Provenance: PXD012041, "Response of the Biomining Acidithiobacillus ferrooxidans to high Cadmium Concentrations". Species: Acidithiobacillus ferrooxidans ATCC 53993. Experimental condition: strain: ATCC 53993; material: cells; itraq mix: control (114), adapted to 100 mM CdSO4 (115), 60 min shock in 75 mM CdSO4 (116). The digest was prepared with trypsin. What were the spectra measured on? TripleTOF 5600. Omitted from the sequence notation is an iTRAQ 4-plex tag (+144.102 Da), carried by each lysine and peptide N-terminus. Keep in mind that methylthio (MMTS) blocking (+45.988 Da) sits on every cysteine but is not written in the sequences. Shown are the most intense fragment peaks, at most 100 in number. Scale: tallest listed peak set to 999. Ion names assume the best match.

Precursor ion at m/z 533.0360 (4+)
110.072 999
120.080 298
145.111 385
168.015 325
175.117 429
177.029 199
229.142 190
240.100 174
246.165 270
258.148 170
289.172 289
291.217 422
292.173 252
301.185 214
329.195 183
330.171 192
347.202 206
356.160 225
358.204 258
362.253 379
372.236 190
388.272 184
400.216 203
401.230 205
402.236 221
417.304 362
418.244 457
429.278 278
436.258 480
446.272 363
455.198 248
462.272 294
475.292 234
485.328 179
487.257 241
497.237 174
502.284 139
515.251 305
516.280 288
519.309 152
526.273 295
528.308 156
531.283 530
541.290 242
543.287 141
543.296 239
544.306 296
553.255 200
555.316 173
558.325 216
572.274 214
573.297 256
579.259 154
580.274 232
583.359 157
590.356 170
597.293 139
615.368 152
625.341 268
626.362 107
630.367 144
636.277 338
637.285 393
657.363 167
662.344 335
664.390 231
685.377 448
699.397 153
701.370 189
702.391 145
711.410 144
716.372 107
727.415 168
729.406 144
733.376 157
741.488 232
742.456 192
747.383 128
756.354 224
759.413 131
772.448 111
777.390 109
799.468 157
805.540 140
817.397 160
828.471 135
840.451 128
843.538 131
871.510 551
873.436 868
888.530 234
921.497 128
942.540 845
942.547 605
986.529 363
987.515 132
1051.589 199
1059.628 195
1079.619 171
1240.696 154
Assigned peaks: imm. H 110.07; y1 175.12; b1 417.30; b5++ 436.26; y4 531.28; y6 733.38; b4 742.46; b5 871.51; b6 942.55; b7 1079.62
Best match: KPVEEAHLGM(+15.99)AMLENR 0.75 / KPVEEAHLGMAM(+15.99)LENR 0.20
The peaks do not settle the modification site.
From protein: Phosphate-binding protein PstS (pstS, A0A2W1JZK2)
Position in protein: 241-256
Species: Acidithiobacillus ferrooxidans
Neutral mass: 2128.115 Da